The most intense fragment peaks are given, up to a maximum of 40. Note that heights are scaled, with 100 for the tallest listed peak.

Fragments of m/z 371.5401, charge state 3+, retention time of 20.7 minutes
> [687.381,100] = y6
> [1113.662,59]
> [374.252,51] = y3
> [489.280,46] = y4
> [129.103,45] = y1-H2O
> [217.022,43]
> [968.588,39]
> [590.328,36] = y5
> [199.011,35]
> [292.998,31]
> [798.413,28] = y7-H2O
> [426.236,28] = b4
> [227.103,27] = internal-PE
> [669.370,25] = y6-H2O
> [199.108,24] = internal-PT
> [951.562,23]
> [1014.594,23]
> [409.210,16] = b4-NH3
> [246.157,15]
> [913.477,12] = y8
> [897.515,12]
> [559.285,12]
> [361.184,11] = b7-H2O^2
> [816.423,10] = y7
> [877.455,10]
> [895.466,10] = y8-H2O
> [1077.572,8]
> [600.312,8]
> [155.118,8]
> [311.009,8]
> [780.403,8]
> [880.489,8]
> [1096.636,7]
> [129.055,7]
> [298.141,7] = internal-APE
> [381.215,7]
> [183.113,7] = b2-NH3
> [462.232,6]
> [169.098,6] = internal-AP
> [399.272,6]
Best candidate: KAPEPTDARK
Match probability: 99%
PTMs: none | Theoretical neutral mass: 1111.5986 Da | Precursor error: -0.1 ppm | Protein match: 17S U2 SnRNP complex component HTATSF1 (HTATSF1, O43719) | Residues: 104-113 | Protein's organism: Homo sapiens | Observed mass: 1111.598 Da

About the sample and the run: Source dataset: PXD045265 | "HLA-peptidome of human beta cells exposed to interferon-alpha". The origin of the sample is Homo sapiens. Sample conditions: strain: ECN90 beta-cell line; material: pancreatic beta cells; treatment: interferon-alpha; fraction: odd HPLC fractions pool. The analysis was done without digesting the sample with a protease. The mass spectrometer was Q Exactive HF.